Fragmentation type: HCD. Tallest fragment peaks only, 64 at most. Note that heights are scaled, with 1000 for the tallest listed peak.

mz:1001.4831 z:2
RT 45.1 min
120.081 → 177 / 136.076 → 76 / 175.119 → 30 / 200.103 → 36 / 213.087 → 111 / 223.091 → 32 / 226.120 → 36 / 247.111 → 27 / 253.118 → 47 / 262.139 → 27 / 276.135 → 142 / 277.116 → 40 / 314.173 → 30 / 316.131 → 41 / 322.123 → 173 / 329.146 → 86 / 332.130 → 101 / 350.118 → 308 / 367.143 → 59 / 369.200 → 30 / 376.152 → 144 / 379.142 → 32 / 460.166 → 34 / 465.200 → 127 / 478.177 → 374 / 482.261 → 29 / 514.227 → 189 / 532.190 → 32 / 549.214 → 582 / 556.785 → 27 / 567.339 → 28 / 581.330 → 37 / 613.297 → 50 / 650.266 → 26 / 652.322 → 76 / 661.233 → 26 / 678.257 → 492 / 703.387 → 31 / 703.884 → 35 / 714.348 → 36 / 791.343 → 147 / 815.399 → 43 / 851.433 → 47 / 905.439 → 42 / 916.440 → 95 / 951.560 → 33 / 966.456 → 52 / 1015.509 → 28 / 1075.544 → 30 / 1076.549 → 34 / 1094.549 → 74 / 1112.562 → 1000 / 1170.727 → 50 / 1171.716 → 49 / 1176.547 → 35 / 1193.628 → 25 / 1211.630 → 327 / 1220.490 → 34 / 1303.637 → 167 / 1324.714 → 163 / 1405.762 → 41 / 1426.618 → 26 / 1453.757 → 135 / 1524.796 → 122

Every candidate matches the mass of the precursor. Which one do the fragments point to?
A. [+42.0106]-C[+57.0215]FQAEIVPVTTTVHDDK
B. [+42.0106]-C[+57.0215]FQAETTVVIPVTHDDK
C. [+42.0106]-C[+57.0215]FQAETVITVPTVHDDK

Which one? A, [+42.0106]-C[+57.0215]FQAEIVPVTTTVHDDK. b and y ion matches: 18 for A, 10 for B and 11 for C.

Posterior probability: 0.99
Fragment annotation:
120.081  imm. F
200.103  internal-QA
262.139  y2
276.135  internal-FQ
314.173  internal-AEI
322.123  a2
329.146  internal-QAE
350.118  b2
460.166  b3-H2O
478.177  b3
514.227  y4
532.190  b4-NH3
549.214  b4
556.785  y10++
613.297  y5
650.266  a5
661.233  b5-NH3
678.257  b5
714.348  y6
791.343  b6
815.399  y7
916.440  y8
1015.509  y9
1094.549  y10-H2O
1112.562  y10
1193.628  y11-H2O
1211.630  y11
1324.714  y12
1453.757  y13
1524.796  y14